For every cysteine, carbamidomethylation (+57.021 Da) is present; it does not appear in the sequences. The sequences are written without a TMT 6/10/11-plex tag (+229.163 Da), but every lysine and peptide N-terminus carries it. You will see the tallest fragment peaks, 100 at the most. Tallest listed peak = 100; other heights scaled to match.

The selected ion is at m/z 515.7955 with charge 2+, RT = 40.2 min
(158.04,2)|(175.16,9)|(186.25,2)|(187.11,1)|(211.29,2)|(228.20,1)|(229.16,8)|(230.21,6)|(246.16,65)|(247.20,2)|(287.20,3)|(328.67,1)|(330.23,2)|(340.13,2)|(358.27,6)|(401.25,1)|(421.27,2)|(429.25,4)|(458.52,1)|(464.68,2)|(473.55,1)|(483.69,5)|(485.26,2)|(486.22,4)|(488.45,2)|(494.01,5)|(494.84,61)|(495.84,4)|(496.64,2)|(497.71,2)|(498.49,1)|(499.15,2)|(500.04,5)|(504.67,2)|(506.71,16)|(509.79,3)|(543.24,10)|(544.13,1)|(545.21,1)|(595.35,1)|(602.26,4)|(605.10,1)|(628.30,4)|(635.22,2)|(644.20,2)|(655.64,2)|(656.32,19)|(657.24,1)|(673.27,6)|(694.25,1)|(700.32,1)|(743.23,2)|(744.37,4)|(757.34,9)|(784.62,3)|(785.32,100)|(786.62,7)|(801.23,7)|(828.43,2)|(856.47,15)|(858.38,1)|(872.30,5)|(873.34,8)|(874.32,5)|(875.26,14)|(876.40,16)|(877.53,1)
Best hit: GAAGGLEAR - 99%
PTMs: only the fixed ones
Formula: C40[13C]4H76N13[15N]O14
Calculated monoisotopic mass: 1029.5770 Da
Explained intensity: 59%
Bonds covered: 8 of 8
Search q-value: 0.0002
Organism: Paratrimastix pyriformis
Precursor neutral mass: 1029.576 Da
Order taken from the database: none
Peak labels: 158.04 [y_1-NH3], 175.16 [y_1], 229.16 [y_2-NH3], 246.16 [y_2], 287.20 [b_1], 330.23 [a_2], 340.13 [b_2-H2O], 358.27 [b_2], 429.25 [b_3], 486.22 [b_4], 506.71 [prec-H2O 2+], 543.24 [b_5], 544.13 [b_5 isotope], 602.26 [y_6], 656.32 [b_6], 657.24 [b_6 isotope], 673.27 [y_7], 744.37 [y_8], 757.34 [a_7], 785.32 [b_7], 856.47 [b_8]

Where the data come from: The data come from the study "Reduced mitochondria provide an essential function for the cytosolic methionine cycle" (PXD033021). The sample was taken from Paratrimastix pyriformis. Conditions of this sample: material: cells; tmt channels: differential centrifugation subcellular fractions (LOPIT). Digestion protease: trypsin. Run on Orbitrap Fusion, fragmented with CID. Fragments were measured at unit resolution, so match them within 0.5 m/z.